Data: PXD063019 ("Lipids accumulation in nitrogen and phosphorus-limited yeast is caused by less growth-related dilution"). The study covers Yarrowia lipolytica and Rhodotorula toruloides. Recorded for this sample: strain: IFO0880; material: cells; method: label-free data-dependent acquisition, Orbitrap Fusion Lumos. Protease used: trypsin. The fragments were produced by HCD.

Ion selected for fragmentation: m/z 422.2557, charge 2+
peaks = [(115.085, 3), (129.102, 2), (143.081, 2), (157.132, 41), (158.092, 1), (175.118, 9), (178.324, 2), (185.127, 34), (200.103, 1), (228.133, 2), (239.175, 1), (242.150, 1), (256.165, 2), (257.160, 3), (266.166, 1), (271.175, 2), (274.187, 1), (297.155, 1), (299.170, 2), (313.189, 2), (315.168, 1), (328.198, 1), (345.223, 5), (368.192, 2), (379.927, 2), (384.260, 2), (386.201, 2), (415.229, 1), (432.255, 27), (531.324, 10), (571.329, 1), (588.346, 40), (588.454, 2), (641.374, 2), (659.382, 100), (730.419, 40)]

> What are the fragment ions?
- 175.118: y1
- 274.187: y2
- 345.223: y3
- 432.255: y4
- 531.324: y5
- 266.166: y5^2
- 588.346: y6
- 659.382: y7
- 730.419: y8
- 185.127: b2
- 256.165: b3
- 313.189: b4
- 158.092: y1-17
- 257.160: y2-17
- 328.198: y3-17
- 415.229: y4-17
- 641.374: y7-18
- 157.132: a2
- 115.085: internal AA-28
- 143.081: internal AA
- 200.103: internal AAG
- 228.133: internal AGV
- 299.170: internal AAGV
- 315.168: internal AGVS

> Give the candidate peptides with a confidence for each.
LAAGVSAVR
Reliability: 99%

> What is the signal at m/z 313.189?
m/z: 313.189 | Ion: b4 | Description: the first 4 residues (LAAG), charge 1+

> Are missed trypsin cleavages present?
It has none.

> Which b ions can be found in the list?
b2, b3 and b4.